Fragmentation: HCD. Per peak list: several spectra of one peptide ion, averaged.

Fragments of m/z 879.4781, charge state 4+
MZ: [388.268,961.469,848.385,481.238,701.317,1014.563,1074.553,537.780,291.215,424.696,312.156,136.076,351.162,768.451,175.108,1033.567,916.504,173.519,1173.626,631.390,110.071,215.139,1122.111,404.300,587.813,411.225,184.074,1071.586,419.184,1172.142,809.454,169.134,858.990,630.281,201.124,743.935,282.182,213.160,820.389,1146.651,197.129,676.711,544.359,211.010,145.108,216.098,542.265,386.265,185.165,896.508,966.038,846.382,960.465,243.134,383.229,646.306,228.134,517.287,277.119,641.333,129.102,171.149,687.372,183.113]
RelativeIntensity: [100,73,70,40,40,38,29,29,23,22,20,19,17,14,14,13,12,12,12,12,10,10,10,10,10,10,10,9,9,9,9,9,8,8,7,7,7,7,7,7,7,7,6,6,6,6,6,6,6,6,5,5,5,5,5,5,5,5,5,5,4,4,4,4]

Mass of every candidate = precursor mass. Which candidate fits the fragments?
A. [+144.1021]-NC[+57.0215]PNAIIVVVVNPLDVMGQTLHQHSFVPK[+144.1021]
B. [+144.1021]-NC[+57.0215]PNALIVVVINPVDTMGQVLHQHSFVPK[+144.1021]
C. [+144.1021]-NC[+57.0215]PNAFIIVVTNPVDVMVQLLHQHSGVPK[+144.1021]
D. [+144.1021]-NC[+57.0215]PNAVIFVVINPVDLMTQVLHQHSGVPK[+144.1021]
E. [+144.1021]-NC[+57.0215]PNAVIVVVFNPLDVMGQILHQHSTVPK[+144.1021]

[+144.1021]-NC[+57.0215]PNAFIIVVTNPVDVMVQLLHQHSGVPK[+144.1021], choice C.

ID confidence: very high, 99%
Explained peaks:
imm H	110.071
tag ion	145.108
int. PV-CO	169.134
int. VT-H2O	183.113
int. IV-CO	185.165
int. PV	197.129
int. VT	201.124
int. IV	213.160
int. TN	216.098
int. VQ	228.134
y1	291.215
int. PVD	312.156
y2	388.268
int. PVDV	411.225
b2	419.184
y8++	517.287
int. PVDVM	542.265
y4	544.359
b4	630.281
y5	631.390
int. PVDVMV	641.333
y17+++	676.711
b5	701.317
y12++	743.935
y6	768.451
y13++	809.454
a6	820.389
b6	848.385
y14++	858.990
y7	896.508
y15++	916.504
b7	961.469
y16++	966.038
y17++	1014.563
y8	1033.567
y18++	1071.586
b8	1074.553
y19++	1122.111
y9	1146.651
b9	1173.626